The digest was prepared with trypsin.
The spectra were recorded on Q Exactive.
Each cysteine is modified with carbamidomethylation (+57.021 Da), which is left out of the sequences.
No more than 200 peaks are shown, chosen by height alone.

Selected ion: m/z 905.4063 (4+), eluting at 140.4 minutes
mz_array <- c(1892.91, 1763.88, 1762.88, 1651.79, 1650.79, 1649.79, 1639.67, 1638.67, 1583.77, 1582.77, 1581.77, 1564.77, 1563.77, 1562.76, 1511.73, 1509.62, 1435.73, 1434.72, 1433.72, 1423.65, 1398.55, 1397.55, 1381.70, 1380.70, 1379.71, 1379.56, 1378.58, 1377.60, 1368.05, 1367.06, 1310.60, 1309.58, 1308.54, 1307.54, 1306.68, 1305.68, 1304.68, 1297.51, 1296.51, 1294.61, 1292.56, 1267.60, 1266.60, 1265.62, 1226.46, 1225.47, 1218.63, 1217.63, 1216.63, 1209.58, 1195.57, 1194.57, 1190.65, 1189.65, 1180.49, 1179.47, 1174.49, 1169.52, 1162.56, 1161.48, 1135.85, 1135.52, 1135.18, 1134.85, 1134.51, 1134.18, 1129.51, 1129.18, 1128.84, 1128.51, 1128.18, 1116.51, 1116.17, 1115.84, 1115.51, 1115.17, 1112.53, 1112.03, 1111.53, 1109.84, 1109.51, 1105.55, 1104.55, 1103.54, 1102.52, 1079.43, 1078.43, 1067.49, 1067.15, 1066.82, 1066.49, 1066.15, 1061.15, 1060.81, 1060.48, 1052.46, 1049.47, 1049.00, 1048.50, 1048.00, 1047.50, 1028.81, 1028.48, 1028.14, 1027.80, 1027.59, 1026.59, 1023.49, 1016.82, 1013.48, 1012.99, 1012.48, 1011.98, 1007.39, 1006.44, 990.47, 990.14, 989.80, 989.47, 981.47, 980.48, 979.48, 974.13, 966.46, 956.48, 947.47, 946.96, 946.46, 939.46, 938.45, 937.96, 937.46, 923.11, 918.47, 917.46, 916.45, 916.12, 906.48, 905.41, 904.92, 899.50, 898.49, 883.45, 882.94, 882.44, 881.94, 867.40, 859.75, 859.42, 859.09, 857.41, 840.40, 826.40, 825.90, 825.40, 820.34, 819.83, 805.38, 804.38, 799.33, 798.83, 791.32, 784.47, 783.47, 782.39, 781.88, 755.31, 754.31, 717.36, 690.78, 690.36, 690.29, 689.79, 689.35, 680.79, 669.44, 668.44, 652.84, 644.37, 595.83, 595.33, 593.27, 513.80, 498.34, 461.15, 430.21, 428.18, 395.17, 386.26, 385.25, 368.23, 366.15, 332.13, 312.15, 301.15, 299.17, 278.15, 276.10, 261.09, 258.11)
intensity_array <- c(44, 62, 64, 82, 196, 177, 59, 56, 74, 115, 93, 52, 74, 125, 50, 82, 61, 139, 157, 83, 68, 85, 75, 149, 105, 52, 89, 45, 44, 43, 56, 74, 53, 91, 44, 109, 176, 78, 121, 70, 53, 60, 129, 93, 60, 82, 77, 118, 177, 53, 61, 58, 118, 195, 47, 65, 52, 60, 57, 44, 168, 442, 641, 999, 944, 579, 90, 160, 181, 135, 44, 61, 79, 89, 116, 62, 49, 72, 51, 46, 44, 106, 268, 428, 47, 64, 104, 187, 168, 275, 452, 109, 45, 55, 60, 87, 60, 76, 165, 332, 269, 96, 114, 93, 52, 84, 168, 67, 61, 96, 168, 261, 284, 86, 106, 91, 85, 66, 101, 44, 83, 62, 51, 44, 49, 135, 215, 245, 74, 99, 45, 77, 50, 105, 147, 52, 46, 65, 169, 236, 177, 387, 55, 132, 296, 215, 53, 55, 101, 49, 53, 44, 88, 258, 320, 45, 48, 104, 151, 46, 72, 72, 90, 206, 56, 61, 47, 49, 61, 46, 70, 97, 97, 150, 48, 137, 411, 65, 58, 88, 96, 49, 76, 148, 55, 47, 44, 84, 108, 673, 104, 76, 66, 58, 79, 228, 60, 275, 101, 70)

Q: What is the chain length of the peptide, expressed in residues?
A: A total of 32 residues.

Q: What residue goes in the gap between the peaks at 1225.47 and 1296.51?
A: It works out to 71.04, which fits alanine (A) (residue mass 71.04).

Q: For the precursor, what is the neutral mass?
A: 3617.596 Da, which is the difference m/z − 1.00728 multiplied by 4.

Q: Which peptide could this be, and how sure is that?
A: SMGFDDAERSEATQAMELSEEDYKDDGLIPLR
Match confidence: 0.99
Competing matches: n/a

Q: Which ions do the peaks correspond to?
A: y(3) 385.25; y(4) 498.34; y(6) 668.44; y(7) 783.47; y(8) 898.49; y(9) 1026.59; y(9)²⁺ 513.80; y(10) 1189.65; y(10)²⁺ 595.33; y(11) 1304.68; y(11)²⁺ 652.84; y(12) 1433.72; y(12)²⁺ 717.36; y(13) 1562.76; y(13)²⁺ 781.88; y(14) 1649.79; y(14)²⁺ 825.40; y(15) 1762.88; y(15)²⁺ 881.94; y(16)²⁺ 946.46; y(17)²⁺ 1011.98; y(18)²⁺ 1047.50; y(19)²⁺ 1111.53; y(26)³⁺ 989.47; y(28)³⁺ 1066.15; y(29)³⁺ 1115.17; y(30)³⁺ 1134.18; b(3) 276.10; b(11) 1225.47; b(12) 1296.51; b(13) 1397.55; b(15)²⁺ 798.83; y(3)-NH3 368.23; y(16)-H2O²⁺ 937.46; y(19)-H2O²⁺ 1102.52; b(14)-H2O²⁺ 754.31; int(ME) 261.09; int(ATQ) 301.15; int(AME) 332.13; int(SEED) 461.15; y(3) 13C 386.26; y(10)²⁺ 13C 595.83; y(6) 13C 669.44; y(13)²⁺ 13C 782.39; y(7) 13C 784.47; b(15)²⁺ 13C 799.33; y(14)²⁺ 13C 825.90; y(14)²⁺ 13C2 826.40; y(15)²⁺ 13C 882.44; y(15)²⁺ 13C2 882.94; y(15)²⁺ 13C3 883.45; y(8) 13C 899.50; y(16)-H2O²⁺ 13C 937.96; y(16)-H2O²⁺ 13C2 938.45; y(16)²⁺ 13C 946.96; y(16)²⁺ 13C2 947.47; y(26)³⁺ 13C 989.80; y(26)³⁺ 13C2 990.14; y(26)³⁺ 13C3 990.47; y(17)²⁺ 13C 1012.48; y(17)²⁺ 13C2 1012.99; y(17)²⁺ 13C3 1013.48; y(9) 13C 1027.59; y(18)²⁺ 13C 1048.00; y(18)²⁺ 13C2 1048.50; y(18)²⁺ 13C3 1049.00; y(19)²⁺ 13C 1112.03; y(19)²⁺ 13C2 1112.53; y(29)³⁺ 13C 1115.51; y(29)³⁺ 13C2 1115.84; y(29)³⁺ 13C3 1116.17; y(30)³⁺ 13C 1134.51; y(30)³⁺ 13C2 1134.85; y(30)³⁺ 13C3 1135.18; y(10) 13C 1190.65; b(11) 13C 1226.46; b(12) 13C 1297.51; y(11) 13C 1305.68; y(11) 13C2 1306.68; b(13) 13C 1398.55; y(12) 13C 1434.72; y(12) 13C2 1435.73; y(13) 13C 1563.77; y(13) 13C2 1564.77; y(14) 13C 1650.79; y(14) 13C2 1651.79; y(15) 13C 1763.88

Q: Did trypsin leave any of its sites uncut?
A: 2, namely after R9 and K24.

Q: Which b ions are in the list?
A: b3, b11, b12, b13 and b15.

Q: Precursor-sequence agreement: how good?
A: The m/z should be 905.4107 in theory, so the error is -4.9 ppm.

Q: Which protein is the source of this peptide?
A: Thioredoxin-like 1 (TXNL1, A0A671V7N9), residues 203 to 234.